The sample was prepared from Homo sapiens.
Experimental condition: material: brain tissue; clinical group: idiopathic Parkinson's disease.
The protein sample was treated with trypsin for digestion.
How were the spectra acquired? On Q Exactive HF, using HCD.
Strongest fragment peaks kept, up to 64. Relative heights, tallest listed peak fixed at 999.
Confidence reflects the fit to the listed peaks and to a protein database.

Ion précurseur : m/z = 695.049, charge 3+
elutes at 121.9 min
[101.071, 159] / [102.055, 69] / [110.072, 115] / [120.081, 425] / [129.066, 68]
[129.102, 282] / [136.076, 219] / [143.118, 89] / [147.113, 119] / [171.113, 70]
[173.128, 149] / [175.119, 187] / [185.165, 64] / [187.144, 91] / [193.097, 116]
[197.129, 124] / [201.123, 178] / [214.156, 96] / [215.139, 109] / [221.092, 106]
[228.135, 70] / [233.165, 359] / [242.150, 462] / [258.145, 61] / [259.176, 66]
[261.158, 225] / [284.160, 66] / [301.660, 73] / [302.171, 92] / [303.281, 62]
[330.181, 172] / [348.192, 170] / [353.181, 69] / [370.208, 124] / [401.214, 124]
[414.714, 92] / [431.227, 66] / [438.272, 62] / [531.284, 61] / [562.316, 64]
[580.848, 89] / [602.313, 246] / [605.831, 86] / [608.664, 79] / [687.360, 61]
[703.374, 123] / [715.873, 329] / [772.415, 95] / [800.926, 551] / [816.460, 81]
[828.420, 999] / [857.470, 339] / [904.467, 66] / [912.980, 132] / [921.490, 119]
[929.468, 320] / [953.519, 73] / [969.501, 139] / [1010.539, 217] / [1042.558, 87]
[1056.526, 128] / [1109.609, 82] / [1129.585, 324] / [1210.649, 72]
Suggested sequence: GAIQLGIGYTVGHLSSKPER (prob. 0.99)
PTMs: none
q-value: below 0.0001
Protein: Phosphatidylinositol 4-phosphate 5-kinase type-1 gamma (PIP5K1C, O60331)
Protein's organism: Homo sapiens
Observed mass: 2082.125 Da
Peaks accounted for:
[101.071, 159] [a2] / [102.055, 69] [immonium E] / [110.072, 115] [immonium H] / [120.081, 425] [unassigned] / [129.066, 68] [b2]
[129.102, 282] [unassigned] / [136.076, 219] [immonium Y] / [143.118, 89] [unassigned] / [147.113, 119] [unassigned] / [171.113, 70] [unassigned]
[173.128, 149] [unassigned] / [175.119, 187] [y1] / [185.165, 64] [unassigned] / [187.144, 91] [unassigned] / [193.097, 116] [unassigned]
[197.129, 124] [unassigned] / [201.123, 178] [unassigned] / [214.156, 96] [a3] / [215.139, 109] [unassigned] / [221.092, 106] [unassigned]
[228.135, 70] [GIG internal] / [233.165, 359] [unassigned] / [242.150, 462] [b3] / [258.145, 61] [TVG internal] / [259.176, 66] [unassigned]
[261.158, 225] [unassigned] / [284.160, 66] [unassigned] / [301.660, 73] [unassigned] / [302.171, 92] [unassigned] / [303.281, 62] [unassigned]
[330.181, 172] [unassigned] / [348.192, 170] [unassigned] / [353.181, 69] [b4-NH3] / [370.208, 124] [b4] / [401.214, 124] [y3]
[414.714, 92] [unassigned] / [431.227, 66] [unassigned] / [438.272, 62] [unassigned] / [531.284, 61] [unassigned] / [562.316, 64] [unassigned]
[580.848, 89] [unassigned] / [602.313, 246] [unassigned] / [605.831, 86] [y11^2] / [608.664, 79] [unassigned] / [687.360, 61] [y12^2]
[703.374, 123] [y6] / [715.873, 329] [y13^2] / [772.415, 95] [y14^2] / [800.926, 551] [y15^2] / [816.460, 81] [y7]
[828.420, 999] [unassigned] / [857.470, 339] [y16^2] / [904.467, 66] [unassigned] / [912.980, 132] [y17-NH3^2] / [921.490, 119] [y17^2]
[929.468, 320] [unassigned] / [953.519, 73] [y8] / [969.501, 139] [unassigned] / [1010.539, 217] [y9] / [1042.558, 87] [unassigned]
[1056.526, 128] [unassigned] / [1109.609, 82] [y10] / [1129.585, 324] [unassigned] / [1210.649, 72] [y11]